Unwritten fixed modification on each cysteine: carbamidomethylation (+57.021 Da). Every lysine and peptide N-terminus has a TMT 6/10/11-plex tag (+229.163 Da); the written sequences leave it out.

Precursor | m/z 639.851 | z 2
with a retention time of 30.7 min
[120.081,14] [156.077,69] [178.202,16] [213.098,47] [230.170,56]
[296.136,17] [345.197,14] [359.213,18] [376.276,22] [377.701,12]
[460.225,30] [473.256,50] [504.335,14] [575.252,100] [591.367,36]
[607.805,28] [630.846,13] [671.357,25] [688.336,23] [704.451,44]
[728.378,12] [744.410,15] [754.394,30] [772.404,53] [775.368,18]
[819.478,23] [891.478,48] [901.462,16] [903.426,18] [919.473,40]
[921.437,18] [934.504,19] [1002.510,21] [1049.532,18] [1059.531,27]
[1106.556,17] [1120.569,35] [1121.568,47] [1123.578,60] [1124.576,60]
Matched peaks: 376.276 -> y1 +K, 504.335 -> y2 +Q, 591.367 -> y3 +S, 704.451 -> y4 +I, 819.478 -> y5 +D, 934.504 -> y6 +D, 345.197 -> b1 +D, 460.225 -> b2 +D, 575.252 -> b3 +D, 688.336 -> b4 +I, 775.368 -> b5 +S, 903.426 -> b6 +Q, 630.846 -> prec-H2O 2+, 230.170 -> cleaved tag
Call: DDDISQK - 99%
Modifications: only the fixed ones
Elemental formula: C48[13C]8H93N11[15N]2O20
Theoretical neutral mass: 1277.6869 Da
Explained intensity: 35%
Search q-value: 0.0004
Measured neutral mass: 1277.687 Da
Stretches of unproven order: none

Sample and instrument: In terms of species, the sample is from Mus musculus. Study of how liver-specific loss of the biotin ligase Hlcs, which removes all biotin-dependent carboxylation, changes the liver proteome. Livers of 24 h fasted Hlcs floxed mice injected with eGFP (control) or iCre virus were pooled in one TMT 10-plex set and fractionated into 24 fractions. Conditions of this sample: run type: fraction series; material: liver; genotype: Hlcs floxed; time: 24 h fasted; tmt mix: eGFP-injected control and iCre-injected Hlcs liver knockout; fraction: 8. Protein cleavage by trypsin. Acquisition: HCD on Orbitrap Fusion Lumos.